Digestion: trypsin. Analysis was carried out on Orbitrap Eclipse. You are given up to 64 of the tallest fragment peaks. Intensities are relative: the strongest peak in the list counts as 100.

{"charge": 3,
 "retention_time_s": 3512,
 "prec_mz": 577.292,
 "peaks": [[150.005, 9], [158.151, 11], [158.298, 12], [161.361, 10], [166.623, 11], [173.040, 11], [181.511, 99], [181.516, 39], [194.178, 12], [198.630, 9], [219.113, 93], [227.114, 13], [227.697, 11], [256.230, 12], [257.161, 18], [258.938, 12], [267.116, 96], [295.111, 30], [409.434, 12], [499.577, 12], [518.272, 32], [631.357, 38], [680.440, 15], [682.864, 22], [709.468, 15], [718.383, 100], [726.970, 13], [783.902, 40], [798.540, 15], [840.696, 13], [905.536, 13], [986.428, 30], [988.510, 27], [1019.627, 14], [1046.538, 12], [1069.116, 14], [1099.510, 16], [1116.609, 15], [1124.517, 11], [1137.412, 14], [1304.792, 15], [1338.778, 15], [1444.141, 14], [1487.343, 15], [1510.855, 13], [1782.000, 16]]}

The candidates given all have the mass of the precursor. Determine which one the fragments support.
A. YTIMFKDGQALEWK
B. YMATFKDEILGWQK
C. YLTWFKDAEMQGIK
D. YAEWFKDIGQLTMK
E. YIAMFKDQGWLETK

B.

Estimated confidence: confident
Assignments:
y4: 518.272
y5: 631.357
y8: 988.510
y9: 1116.609
y11 2+: 682.864
y12 2+: 718.383
y13 2+: 783.902
b2: 295.111
b8: 986.428
b9: 1099.510
y2-H2O: 257.161
a2: 267.116